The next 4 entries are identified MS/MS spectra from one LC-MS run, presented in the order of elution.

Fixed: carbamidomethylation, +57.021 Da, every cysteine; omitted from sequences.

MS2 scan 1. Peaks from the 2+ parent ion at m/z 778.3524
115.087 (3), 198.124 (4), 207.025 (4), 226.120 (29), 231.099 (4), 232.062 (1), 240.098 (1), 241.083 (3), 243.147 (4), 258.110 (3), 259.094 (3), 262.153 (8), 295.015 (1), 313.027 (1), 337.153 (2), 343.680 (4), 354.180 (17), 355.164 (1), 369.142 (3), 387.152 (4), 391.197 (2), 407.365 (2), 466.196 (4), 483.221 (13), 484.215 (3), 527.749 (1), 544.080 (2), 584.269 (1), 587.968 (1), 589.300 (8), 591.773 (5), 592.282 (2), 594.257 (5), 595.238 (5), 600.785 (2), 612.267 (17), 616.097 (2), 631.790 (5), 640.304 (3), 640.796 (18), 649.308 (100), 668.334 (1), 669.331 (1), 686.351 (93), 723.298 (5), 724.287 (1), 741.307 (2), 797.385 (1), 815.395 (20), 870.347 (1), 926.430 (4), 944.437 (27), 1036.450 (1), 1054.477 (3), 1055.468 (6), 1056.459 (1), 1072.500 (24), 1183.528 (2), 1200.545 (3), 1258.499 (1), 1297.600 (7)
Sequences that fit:
1. EEPQQEEPPTESR [99%]
Calculated mass: 1554.6798 Da
Precursor mass error: +6.7 ppm
Share of listed intensity explained: 93%
Source protein: X antigen family member 3 (XAGE3, Q8WTP9)
Organism: Homo sapiens
Measured neutral mass: 1554.690 Da
Fragment ions: {"PQ-CO internal": 198.124, "PQ internal": 226.120, "a2": 231.099, "QE-H2O internal": 240.098, "b2-H2O": 241.083, "QE internal": 258.110, "b2": 259.094, "y2": 262.153, "EPQ-H2O internal": 337.153, "y6²⁺": 343.680, "PQQ internal": 354.180, "EPQ internal": 355.164, "QEE-H2O internal": 369.142, "QEE internal": 387.152, "y3": 391.197, "b4-H2O": 466.196, "EPQQ internal": 483.221, "y9-H2O²⁺": 527.749, "a5": 584.269, "y5": 589.300, "y10-H2O²⁺": 591.773, "b5-H2O": 594.257, "b5-NH3": 595.238, "y10²⁺": 600.785, "b5": 612.267, "y11-H2O²⁺": 640.304, "y11-NH3²⁺": 640.796, "y11²⁺": 649.308, "y6-H2O": 668.334, "y6-NH3": 669.331, "y6": 686.351, "b6-H2O": 723.298, "b6-NH3": 724.287, "b6": 741.307, "y7-H2O": 797.385, "y7": 815.395, "b7": 870.347, "y8-H2O": 926.430, "y8": 944.437, "y9-H2O": 1054.477, "y9-NH3": 1055.468, "y9": 1072.500, "y10-NH3": 1183.528, "y10": 1200.545, "y11": 1297.600}

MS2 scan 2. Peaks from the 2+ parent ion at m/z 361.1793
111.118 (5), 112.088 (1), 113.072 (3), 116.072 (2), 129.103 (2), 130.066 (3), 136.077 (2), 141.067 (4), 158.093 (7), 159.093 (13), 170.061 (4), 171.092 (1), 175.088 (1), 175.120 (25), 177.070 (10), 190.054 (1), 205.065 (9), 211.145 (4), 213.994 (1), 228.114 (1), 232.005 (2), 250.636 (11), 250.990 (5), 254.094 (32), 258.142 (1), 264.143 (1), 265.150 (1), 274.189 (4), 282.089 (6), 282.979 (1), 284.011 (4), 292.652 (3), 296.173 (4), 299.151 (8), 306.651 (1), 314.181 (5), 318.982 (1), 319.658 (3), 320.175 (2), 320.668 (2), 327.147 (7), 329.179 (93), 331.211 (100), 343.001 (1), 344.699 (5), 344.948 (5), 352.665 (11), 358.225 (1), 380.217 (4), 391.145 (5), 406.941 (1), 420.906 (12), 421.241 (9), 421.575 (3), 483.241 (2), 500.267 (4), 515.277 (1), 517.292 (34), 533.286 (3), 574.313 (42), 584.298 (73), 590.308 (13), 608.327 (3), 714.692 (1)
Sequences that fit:
1. M(+15.99)GWGVR [99%]
Calculated mass: 720.3377 Da
Precursor mass error: +8.7 ppm
Share of listed intensity explained: 61%
Measured neutral mass: 720.344 Da
Fragment ions: {"imm(R-NH3)": 112.088, "b2-CH4SO": 141.067, "y1-NH3": 158.093, "imm(W)": 159.093, "y1": 175.120, "a2": 177.070, "b2": 205.065, "y4-NH3²⁺": 250.636, "y2": 274.189, "y3-NH3": 314.181, "b3-CH4SO": 327.147, "prec-CH4SO²⁺": 329.179, "y3": 331.211, "prec-NH3²⁺": 352.665, "b3": 391.145, "b5-CH4SO": 483.241, "y4-NH3": 500.267, "y4": 517.292, "y5": 574.313}

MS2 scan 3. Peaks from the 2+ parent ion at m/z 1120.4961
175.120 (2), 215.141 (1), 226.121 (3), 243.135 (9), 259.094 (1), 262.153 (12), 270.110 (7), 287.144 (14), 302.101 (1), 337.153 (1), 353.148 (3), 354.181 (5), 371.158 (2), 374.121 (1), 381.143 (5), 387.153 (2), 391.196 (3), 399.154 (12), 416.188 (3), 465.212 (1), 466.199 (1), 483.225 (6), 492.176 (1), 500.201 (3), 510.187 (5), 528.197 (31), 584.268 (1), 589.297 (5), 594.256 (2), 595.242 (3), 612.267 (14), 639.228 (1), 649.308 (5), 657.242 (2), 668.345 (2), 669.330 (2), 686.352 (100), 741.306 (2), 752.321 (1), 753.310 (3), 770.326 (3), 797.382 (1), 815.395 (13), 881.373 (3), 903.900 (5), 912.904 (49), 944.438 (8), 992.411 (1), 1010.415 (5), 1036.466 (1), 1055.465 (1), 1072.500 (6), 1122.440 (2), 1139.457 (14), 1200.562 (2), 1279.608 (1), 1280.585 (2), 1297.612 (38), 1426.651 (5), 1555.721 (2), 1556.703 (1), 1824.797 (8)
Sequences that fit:
1. (+42.01)-MLEPGDEEPQQEEPPTESR [99%]
Calculated mass: 2238.9587 Da
Precursor mass error: +8.5 ppm
Share of listed intensity explained: 84%
Source protein: X antigen family member 3 (XAGE3, Q8WTP9)
Organism: Homo sapiens
Measured neutral mass: 2238.978 Da
Fragment ions: {"y1": 175.120, "LE-CO internal": 215.141, "PQ internal": 226.121, "LE internal": 243.135, "EE internal": 259.094, "y2": 262.153, "PGD internal": 270.110, "b2": 287.144, "GDE internal": 302.101, "PQQ internal": 354.181, "DEE internal": 374.121, "QEE internal": 387.153, "y3": 391.196, "EPGD internal": 399.154, "b3": 416.188, "EPQQ internal": 483.225, "PGDEE internal": 528.197, "y5": 589.297, "PQQEE internal": 612.267, "y11²⁺": 649.308, "y6-H2O": 668.345, "y6-NH3": 669.330, "y6": 686.352, "y7-H2O": 797.382, "y7": 815.395, "y16-H2O²⁺": 903.900, "y16²⁺": 912.904, "y8": 944.438, "y9-NH3": 1055.465, "y9": 1072.500, "y10": 1200.562, "y11-H2O": 1279.608, "y11-NH3": 1280.585, "y11": 1297.612, "y12": 1426.651, "y16": 1824.797}

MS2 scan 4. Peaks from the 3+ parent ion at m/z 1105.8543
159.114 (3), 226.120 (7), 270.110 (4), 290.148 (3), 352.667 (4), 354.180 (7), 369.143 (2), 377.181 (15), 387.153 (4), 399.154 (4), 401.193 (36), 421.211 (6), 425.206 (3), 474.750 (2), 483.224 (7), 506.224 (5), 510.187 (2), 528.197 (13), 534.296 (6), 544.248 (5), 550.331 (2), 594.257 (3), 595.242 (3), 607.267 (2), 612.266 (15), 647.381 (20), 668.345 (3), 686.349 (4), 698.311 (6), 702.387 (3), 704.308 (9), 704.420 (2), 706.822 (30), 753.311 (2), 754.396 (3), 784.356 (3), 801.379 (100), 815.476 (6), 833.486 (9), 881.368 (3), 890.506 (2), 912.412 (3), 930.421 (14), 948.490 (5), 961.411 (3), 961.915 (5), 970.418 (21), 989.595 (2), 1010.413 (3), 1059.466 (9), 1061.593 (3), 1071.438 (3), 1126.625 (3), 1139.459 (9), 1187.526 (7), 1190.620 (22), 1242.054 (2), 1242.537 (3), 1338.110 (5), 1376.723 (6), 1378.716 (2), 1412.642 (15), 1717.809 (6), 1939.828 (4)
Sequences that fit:
1. SVPPPELIGPM(+15.99)LEPGDEEPQQEEPPTESRD [90%]
Calculated mass: 3314.5136 Da
Precursor mass error: +8.3 ppm
Share of listed intensity explained: 80%
Source protein: X antigen family member 3 (XAGE3, Q8WTP9)
Organism: Homo sapiens
Measured neutral mass: 3314.541 Da
Fragment ions: {"a2": 159.114, "PQ internal": 226.120, "PGD internal": 270.110, "y2": 290.148, "y6²⁺": 352.667, "PQQ internal": 354.180, "QEE-H2O internal": 369.143, "y3": 377.181, "QEE internal": 387.153, "EPGD internal": 399.154, "y7²⁺": 401.193, "PPPE internal": 421.211, "EPPT internal": 425.206, "EPQQ internal": 483.224, "y4": 506.224, "PGDEE internal": 528.197, "PPPEL internal": 534.296, "PPELI internal": 550.331, "y5": 607.267, "PQQEE internal": 612.266, "PPPELI internal": 647.381, "PPTESR internal": 668.345, "y12-NH3²⁺": 698.311, "b7-H2O": 702.387, "y12²⁺": 706.822, "y7-NH3": 784.356, "y7": 801.379, "b8-H2O": 815.476, "b8": 833.486, "b9": 890.506, "y8-H2O": 912.412, "y8": 930.421, "y17-H2O²⁺": 961.411, "y17-H2O²⁺ M+1": 961.915, "y17²⁺": 970.418, "y9": 1059.466, "y10": 1187.526, "b13": 1376.723, "y12": 1412.642, "y17": 1939.828}

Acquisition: Organism: Homo sapiens. The peptide ions were fragmented by HCD.